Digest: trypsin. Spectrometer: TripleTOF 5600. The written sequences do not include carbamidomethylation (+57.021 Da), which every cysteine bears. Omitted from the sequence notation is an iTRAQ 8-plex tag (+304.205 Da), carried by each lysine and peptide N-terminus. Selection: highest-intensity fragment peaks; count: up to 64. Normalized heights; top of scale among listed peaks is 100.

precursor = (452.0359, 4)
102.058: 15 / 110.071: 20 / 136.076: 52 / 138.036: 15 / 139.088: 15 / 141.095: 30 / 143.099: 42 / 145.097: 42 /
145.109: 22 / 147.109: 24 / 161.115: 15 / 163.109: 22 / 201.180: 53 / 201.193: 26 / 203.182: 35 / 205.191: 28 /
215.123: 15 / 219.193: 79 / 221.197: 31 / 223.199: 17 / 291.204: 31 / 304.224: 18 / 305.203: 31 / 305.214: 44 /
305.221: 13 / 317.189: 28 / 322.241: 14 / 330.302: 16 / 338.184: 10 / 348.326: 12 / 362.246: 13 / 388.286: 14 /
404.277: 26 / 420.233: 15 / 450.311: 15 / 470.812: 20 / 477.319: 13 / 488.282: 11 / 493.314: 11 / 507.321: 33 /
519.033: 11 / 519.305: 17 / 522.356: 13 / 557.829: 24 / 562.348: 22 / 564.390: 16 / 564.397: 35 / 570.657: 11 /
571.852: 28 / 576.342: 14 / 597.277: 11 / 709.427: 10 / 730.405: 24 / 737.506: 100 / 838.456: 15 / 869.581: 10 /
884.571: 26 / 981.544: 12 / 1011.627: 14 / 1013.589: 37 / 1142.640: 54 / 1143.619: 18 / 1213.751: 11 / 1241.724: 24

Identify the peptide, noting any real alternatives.
KFEEVLK
Confidence: 95%

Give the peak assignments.
737.506: b1 | 1142.640: b4 | 305.214: tag ion | 1013.589: b3 | 564.397: y2 | 507.321: b3++ | 571.852: b4++ | 884.571: b2 | 1241.724: b5

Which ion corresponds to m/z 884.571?
The ion b2 accounts for m/z 884.571: the first 2 residues (KF), charge 1+.

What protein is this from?
calcium/calmodulin-dependent protein kinase (Ahy_A01g003550, A0A445ET52), residues 465 to 471 (shared; other genes: 7).

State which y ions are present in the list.
y2.